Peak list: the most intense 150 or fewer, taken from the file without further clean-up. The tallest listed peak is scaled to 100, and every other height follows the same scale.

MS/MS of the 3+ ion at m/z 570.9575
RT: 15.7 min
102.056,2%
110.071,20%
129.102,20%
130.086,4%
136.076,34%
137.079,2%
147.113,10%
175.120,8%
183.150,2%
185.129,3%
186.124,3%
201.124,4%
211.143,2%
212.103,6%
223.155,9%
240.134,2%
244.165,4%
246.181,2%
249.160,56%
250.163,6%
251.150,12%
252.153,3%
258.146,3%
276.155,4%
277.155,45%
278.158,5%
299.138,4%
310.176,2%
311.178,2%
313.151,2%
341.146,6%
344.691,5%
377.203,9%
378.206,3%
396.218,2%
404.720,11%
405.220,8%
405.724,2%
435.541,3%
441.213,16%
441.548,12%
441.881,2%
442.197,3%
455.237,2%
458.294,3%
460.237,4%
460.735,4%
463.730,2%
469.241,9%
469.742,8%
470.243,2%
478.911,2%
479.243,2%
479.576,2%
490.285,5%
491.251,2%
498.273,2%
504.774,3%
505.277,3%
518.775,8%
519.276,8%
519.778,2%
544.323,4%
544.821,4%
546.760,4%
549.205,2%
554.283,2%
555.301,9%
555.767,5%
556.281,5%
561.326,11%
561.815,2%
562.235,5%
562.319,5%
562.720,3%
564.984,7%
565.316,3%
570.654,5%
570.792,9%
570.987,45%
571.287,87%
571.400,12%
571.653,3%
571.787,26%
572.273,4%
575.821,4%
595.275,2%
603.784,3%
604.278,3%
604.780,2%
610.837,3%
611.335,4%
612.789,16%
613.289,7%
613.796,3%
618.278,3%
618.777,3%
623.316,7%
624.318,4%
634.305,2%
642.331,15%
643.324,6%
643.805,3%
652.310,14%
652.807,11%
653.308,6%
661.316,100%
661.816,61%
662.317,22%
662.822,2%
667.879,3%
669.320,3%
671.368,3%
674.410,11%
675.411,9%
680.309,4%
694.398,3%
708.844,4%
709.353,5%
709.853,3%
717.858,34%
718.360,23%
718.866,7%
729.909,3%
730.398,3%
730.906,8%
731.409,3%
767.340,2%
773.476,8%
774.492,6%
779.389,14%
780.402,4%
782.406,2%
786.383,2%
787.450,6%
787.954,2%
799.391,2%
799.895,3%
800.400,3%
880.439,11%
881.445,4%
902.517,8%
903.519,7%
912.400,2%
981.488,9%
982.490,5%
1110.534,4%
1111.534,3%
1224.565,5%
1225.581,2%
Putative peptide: LYLPNETTHSGSHVR
Estimated probability: 0.99
Competing matches: none found
PTMs: none; Error: +1.2 ppm; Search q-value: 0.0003; Protein's organism: Cellulophaga lytica
What each peak is:
- Imm-E, 102.056
- Imm-H, 110.071
- Imm-Y, 136.076
- Imm-Y 13C, 137.079
- y1, 175.120
- internal LP-CO, 183.150
- internal LP, 211.143
- internal PN, 212.103
- a2, 249.160
- a2 13C, 250.163
- b2, 277.155
- b2 13C, 278.158
- internal PNE, 341.146
- y12+++, 441.213
- y12+++ 13C, 441.548
- y12+++ 13C2, 441.881
- internal PNET, 442.197
- y13+++, 478.911
- y13+++ 13C, 479.243
- y13+++ 13C2, 479.576
- y9++, 491.251
- y4, 498.273
- y10-H2O++, 546.760
- y5, 555.301
- y10++, 555.767
- y11-H2O++, 603.784
- y11-NH3++, 604.278
- y11-NH3++ 13C, 604.780
- y11++, 612.789
- y11++ 13C, 613.289
- y11++ 13C2, 613.796
- y6, 642.331
- y12-H2O++, 652.310
- y12-H2O++ 13C, 652.807
- y12-H2O++ 13C2, 653.308
- y12++, 661.316
- y12++ 13C, 661.816
- y12++ 13C2, 662.317
- y12++ 13C3, 662.822
- y13-NH3++, 709.353
- y13-NH3++ 13C, 709.853
- y13++, 717.858
- y13++ 13C, 718.360
- y13++ 13C2, 718.866
- y7, 779.389
- y14++, 799.391
- y14++ 13C, 799.895
- y14++ 13C2, 800.400
- y8, 880.439
- y8 13C, 881.445
- y9, 981.488
- y9 13C, 982.490
- y10, 1110.534
- y10 13C, 1111.534
- y11, 1224.565

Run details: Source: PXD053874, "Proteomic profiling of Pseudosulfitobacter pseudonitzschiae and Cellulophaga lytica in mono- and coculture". The study's record names Cellulophaga lytica and Pseudosulfitobacter pseudonitzschiae. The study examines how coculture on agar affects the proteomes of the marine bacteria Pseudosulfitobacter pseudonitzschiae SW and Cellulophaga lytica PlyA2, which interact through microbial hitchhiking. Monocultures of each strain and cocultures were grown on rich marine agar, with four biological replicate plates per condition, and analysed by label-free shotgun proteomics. Experimental condition: material: cells from agar colonies; medium: RMAR agar (1.2% agar). Enzyme used for proteolysis: trypsin. Which instrument and fragmentation? Orbitrap Exploris 480 and HCD.